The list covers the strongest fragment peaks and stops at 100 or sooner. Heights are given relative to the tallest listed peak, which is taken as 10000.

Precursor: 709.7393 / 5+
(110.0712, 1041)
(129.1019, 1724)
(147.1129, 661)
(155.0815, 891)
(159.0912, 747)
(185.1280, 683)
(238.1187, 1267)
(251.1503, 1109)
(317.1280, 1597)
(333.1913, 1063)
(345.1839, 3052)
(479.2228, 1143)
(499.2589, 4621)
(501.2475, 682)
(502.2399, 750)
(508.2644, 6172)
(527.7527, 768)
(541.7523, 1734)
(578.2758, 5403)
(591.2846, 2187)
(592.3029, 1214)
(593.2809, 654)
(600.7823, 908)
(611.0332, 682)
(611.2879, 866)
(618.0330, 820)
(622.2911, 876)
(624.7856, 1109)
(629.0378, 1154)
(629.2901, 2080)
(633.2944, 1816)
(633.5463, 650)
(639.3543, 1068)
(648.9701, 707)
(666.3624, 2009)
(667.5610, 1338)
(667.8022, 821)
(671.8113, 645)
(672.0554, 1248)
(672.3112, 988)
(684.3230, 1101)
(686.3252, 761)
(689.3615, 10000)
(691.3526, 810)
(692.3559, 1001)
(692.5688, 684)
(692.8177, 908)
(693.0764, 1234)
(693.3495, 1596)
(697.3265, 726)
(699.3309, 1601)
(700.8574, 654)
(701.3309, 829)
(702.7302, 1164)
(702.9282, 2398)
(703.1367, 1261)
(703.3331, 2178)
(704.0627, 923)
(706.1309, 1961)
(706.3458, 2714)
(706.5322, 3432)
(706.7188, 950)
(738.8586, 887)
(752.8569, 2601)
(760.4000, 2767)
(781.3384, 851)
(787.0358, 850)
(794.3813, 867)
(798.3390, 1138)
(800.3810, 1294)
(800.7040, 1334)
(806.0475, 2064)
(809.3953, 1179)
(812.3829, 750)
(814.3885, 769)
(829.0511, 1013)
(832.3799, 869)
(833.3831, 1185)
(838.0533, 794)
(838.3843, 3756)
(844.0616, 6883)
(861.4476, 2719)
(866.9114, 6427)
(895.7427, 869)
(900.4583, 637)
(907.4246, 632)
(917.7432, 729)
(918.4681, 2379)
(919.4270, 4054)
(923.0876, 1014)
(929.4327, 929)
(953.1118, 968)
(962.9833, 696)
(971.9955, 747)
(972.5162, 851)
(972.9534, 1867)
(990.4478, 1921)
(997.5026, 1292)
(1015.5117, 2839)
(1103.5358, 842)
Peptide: TERTQSAGNHVWHIDPDKGNDGNPGTAPSTAWK [very high]
Elemental formula: C151H226N48O52 | Bond coverage: 18 of 32 | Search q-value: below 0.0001 | Source protein: Alpha-1,3-galactosidase A (glaA, B2UL12) | Protein positions: 28-60
Ions assigned: 147.11 y1 +K | 333.19 y2 +W | 592.30 y5 +STA | 689.36 y6 +P | 345.18 y6++ | 760.40 y7 +A | 861.45 y8 +T | 918.47 y9 +G | 1015.51 y10 +P | 508.26 y10++ | 703.33 b6 | 541.75 b10++ | 591.28 b11++ +V | 684.32 b12++ +W | 752.86 b13++ +H | 502.24 b13+++ | 809.40 b14++ +I | 866.91 b15++ +D | 578.28 b15+++ | 972.95 b17++ +PD | 648.97 b17+++ | 787.04 b21+++ | 806.05 b22+++ +G | 844.06 b23+++ +N | 129.10 y1-H2O | 900.46 y9-H2O | 997.50 y10-H2O | 499.26 y10-H2O++ | 699.33 y14-H2O++ | 706.13 p-H2O^5 | 155.08 internal-PG | 251.15 internal-HI | 110.07 immonium H | 159.09 immonium W

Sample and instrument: Taxon: Akkermansia muciniphila ATCC BAA-835. Sample conditions: strain: MucT (ATCC BAA-835); material: cells; medium: basal medium; treatment: vehicle control; time: 12 h. The protease here was trypsin. The spectra come from Orbitrap Exploris 480, and fragmentation was by HCD.